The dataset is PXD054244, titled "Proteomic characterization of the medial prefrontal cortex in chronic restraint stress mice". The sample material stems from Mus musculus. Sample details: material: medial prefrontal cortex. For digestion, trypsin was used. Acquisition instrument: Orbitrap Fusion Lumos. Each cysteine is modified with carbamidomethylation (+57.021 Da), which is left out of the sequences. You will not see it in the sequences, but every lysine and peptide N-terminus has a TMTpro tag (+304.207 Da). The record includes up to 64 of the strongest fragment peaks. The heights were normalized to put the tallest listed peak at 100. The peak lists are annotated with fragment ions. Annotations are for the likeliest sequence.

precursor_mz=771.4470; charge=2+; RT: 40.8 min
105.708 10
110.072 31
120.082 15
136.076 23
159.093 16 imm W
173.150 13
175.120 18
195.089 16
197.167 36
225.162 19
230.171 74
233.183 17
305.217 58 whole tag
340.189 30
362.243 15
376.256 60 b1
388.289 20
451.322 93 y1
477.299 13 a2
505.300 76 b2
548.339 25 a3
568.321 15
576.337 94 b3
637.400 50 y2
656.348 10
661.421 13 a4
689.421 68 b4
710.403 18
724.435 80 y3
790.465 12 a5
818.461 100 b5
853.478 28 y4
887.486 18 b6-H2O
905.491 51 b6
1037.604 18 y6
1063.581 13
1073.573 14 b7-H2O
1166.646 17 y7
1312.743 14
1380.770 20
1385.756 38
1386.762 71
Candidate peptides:
#1 AEALESWK (99%)
Modifications: only the fixed ones
Mass error: +3.1 ppm
Share of listed intensity explained: 63%
Bond coverage: 7 of 7
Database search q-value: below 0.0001
Protein match: Adhesion G protein-coupled receptor L2 (Adgrl2, Q8JZZ7)
Residues: 623-630
Organism: Mus musculus
Neutral mass: 1540.879 Da
Stretches of unproven order: none